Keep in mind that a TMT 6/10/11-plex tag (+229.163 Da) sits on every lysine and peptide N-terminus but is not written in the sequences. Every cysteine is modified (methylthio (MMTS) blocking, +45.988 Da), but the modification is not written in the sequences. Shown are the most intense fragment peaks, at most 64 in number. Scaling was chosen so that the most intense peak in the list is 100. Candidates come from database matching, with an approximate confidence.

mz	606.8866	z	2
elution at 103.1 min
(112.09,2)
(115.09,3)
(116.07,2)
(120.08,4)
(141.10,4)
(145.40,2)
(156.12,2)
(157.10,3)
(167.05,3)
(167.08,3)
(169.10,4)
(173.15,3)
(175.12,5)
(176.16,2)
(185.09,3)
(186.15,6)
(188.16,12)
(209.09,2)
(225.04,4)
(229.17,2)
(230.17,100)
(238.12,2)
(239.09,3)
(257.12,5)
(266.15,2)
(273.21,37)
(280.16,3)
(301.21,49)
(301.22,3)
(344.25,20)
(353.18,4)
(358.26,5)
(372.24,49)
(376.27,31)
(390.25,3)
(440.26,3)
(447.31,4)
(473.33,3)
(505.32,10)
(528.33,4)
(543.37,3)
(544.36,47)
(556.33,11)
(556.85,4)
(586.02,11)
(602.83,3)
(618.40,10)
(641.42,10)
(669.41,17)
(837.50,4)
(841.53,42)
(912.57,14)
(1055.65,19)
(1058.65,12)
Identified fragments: 376.27 -> y1 +K | 447.31 -> y2 +A | 544.36 -> y3 +P | 841.53 -> y6 +PSL | 912.57 -> y7 +A | 301.21 -> b1 +A | 372.24 -> b2 +A | 556.33 -> b4 +PS | 669.41 -> b5 +L | 837.50 -> b7 +PA | 358.26 -> y1-H2O | 273.21 -> a1 | 344.25 -> a2 | 528.33 -> a4 | 641.42 -> a5 | 141.10 -> int. AP-CO | 157.10 -> int. PS-CO | 167.08 -> int. PS-H2O | 169.10 -> int. AP | 185.09 -> int. PS | 230.17 -> whole tag
Sequence: AAPSLPAK (high)
PTMs: only the fixed ones; Monoisotopic mass: 1211.7644 Da; Mass error: -4.7 ppm; Matched intensity: 74%; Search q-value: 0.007; Protein: Nucleolar and coiled-body phosphoprotein 1 (Nolc1, P41777); Position in protein: 462-469; Protein's organism: Rattus norvegicus; Precursor neutral mass: 1211.759 Da; Order not shown by the fragments: P3-S4

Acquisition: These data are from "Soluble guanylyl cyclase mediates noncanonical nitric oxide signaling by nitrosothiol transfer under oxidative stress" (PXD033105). Species in the dataset: Mus musculus and Rattus norvegicus. Digestion protease: trypsin. Spectra were acquired on Q Exactive HF.